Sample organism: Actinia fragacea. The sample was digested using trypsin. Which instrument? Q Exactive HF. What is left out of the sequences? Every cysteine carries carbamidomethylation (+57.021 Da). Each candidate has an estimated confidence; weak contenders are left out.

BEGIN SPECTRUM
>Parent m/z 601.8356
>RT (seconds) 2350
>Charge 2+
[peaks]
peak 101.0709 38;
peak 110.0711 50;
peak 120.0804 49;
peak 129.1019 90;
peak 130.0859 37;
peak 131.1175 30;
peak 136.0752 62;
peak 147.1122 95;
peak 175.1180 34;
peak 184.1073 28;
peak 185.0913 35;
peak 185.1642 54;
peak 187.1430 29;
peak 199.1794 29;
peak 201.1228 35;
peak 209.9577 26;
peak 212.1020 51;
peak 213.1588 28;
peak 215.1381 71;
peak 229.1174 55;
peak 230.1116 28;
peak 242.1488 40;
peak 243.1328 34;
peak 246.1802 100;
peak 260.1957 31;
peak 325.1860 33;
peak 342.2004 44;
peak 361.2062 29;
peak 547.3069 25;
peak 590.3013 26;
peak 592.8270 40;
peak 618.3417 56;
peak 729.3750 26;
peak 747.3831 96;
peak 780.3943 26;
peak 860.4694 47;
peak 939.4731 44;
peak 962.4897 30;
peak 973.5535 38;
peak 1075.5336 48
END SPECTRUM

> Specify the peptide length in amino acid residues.
Peptide length = 11 residues.

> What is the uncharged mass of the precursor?
Evaluating 2 × (m/z − 1.00728) gives 1201.657 Da.

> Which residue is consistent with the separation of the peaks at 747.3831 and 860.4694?
Peak-to-peak difference 113.0863; matches leucine or isoleucine (L/I), residue mass 113.0841.

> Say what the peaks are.
ion	m/z
y1	147.1122
y2	246.1802
y3	361.2062
y5	547.3069
y6	618.3417
y7	747.3831
y8	860.4694
y9	973.5535
b2	230.1116
y1-H2O	129.1019
y1-NH3	130.0859
y7-H2O	729.3750
b2-H2O	212.1020
b3-H2O	325.1860
b9-H2O	939.4731
a1	101.0709
p-H2O(2+)	592.8270
internal TL-CO	187.1430
internal TL	215.1381
internal IE	243.1328

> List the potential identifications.
QTLIEASVDVK
Confidence: 99%

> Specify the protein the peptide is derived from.
Small ribosomal subunit protein eS1 (LOC116287354, A0A6P8H362, Actinia tenebrosa), residues 117 to 127.

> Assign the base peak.
The ion y2 accounts for m/z 246.1802: the last 2 residues (VK), charge 1+.

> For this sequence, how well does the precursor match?
The theoretical m/z is 601.8350, which gives an error of +1.0 ppm.